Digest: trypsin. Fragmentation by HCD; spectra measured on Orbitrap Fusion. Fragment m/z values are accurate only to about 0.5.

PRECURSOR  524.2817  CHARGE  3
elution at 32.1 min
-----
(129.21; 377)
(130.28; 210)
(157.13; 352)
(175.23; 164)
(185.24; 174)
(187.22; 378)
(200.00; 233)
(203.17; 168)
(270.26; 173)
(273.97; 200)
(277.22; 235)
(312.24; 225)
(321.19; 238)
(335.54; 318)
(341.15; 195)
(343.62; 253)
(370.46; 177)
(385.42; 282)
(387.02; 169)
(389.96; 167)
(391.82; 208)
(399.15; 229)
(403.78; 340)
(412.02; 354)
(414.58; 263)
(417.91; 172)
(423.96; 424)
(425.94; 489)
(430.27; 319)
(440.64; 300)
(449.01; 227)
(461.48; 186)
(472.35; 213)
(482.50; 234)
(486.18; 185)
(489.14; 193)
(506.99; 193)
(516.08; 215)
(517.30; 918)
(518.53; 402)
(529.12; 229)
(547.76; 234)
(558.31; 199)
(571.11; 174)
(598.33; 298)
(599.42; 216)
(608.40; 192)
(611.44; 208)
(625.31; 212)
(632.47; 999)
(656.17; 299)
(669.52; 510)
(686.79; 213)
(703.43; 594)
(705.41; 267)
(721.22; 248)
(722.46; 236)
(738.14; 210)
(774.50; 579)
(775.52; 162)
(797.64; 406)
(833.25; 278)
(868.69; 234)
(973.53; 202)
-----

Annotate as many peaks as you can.
a2 or y1-H2O 157.13; y1 175.23; b2 185.24; b6 2+ 335.54; b3 or y3-H2O 341.15; b7 2+ 399.15; b8-H2O 2+ 425.94; y4 430.27; b9-H2O 2+ 461.48; y5 517.30; b5 598.33; y6 632.47; b6 669.52; y7 703.43; y8 774.50; y8 iso1 775.52; b7 797.64; b8 868.69; y10 973.53

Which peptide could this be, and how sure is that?
ALRQEAQAADSALAR
P(correct): 99%